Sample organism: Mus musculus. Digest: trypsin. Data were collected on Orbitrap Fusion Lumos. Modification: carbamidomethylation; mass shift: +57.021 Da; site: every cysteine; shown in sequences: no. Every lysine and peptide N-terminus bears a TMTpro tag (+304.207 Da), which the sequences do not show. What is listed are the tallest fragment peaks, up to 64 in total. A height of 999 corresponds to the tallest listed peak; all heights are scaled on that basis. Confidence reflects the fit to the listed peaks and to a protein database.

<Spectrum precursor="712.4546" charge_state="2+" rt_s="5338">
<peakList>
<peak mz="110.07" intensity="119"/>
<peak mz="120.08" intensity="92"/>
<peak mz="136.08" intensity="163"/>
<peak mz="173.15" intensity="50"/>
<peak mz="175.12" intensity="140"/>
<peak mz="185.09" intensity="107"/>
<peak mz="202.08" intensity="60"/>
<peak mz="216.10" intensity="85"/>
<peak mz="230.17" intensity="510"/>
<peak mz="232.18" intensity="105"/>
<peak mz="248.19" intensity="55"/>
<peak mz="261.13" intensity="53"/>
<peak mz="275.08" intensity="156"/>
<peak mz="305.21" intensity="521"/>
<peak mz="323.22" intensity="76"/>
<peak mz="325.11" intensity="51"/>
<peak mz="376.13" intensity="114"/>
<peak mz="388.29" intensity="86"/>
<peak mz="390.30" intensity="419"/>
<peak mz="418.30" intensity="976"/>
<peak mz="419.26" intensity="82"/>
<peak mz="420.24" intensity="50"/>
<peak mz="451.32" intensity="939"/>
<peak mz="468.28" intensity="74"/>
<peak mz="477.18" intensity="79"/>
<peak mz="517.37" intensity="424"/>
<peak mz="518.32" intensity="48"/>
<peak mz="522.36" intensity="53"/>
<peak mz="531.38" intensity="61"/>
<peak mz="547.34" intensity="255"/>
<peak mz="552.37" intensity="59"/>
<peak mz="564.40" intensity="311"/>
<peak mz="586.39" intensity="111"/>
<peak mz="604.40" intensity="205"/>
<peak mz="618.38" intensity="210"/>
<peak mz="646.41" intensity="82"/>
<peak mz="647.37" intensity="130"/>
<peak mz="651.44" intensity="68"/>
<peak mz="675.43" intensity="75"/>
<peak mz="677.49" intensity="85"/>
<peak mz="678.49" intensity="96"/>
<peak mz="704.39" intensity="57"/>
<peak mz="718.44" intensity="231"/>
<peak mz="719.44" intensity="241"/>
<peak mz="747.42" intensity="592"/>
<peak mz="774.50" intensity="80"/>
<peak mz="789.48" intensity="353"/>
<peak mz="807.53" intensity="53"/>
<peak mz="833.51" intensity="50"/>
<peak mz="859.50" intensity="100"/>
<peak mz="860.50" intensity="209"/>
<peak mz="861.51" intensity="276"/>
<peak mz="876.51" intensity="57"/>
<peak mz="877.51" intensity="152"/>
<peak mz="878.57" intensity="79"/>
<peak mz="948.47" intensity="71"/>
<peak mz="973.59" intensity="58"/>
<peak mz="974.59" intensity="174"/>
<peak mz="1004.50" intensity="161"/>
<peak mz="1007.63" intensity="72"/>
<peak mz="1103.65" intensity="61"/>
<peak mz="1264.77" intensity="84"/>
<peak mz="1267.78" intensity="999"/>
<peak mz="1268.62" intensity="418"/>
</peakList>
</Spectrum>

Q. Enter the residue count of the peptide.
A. Number of residues: 7.

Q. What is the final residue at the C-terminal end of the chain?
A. The residue is lysine (K).

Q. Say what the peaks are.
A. 451.32 y1 +K; 564.40 y2 +I; 677.49 y3 +L; 418.30 b1 +L; 547.34 b2 +E; 618.38 b3 +A; 747.42 b4 +E; 860.50 b5 +L; 973.59 b6 +I; 390.30 a1; 305.21 intact tag

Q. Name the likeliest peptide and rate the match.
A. LEAELIK
Confidence: high, 95%
Alternative assignments: none close

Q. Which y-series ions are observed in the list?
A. y1, y2 and y3.